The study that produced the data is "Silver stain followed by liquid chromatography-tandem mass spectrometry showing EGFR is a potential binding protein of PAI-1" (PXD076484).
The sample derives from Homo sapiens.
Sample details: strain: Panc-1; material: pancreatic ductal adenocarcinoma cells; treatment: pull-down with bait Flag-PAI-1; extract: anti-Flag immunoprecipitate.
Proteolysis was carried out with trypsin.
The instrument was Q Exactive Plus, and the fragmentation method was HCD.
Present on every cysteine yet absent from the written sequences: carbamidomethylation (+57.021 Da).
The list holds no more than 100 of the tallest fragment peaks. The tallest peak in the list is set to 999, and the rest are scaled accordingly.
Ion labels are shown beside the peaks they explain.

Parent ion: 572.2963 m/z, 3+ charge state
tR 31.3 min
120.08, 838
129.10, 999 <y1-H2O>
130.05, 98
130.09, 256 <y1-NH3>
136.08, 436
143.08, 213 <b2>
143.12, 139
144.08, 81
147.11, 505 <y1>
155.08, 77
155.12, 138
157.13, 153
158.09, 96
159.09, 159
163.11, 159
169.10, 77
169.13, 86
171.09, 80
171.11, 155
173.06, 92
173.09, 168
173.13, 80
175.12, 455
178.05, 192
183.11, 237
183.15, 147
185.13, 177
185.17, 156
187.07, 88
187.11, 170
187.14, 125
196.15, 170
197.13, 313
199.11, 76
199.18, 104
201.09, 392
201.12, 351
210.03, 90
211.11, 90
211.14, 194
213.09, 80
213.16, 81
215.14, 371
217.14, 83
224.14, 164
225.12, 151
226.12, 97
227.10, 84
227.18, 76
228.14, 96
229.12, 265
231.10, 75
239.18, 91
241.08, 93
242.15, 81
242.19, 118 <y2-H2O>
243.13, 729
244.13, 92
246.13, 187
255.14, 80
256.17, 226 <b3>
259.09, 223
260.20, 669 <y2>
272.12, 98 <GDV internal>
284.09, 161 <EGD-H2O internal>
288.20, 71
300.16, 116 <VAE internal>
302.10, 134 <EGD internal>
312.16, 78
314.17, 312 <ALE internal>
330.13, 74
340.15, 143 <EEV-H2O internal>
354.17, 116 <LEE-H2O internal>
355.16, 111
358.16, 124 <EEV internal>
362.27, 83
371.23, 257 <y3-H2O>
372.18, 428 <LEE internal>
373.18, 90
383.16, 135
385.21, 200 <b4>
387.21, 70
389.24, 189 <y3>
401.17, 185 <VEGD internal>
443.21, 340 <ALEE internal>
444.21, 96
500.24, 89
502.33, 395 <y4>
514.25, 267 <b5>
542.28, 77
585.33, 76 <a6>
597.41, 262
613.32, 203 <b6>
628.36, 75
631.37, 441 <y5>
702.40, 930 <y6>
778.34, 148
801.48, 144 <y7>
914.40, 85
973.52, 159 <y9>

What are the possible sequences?
AALEEVEGDVAELELK (0.99)

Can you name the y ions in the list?
y1, y2, y3, y4, y5, y6, y7 and y9.

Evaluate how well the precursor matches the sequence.
Calculation gives m/z 572.2964, hence an error of -0.1 ppm.

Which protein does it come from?
Arf-GAP with coiled-coil, ANK repeat and PH domain-containing protein 2 (ACAP2, Q15057), residues 19 to 34.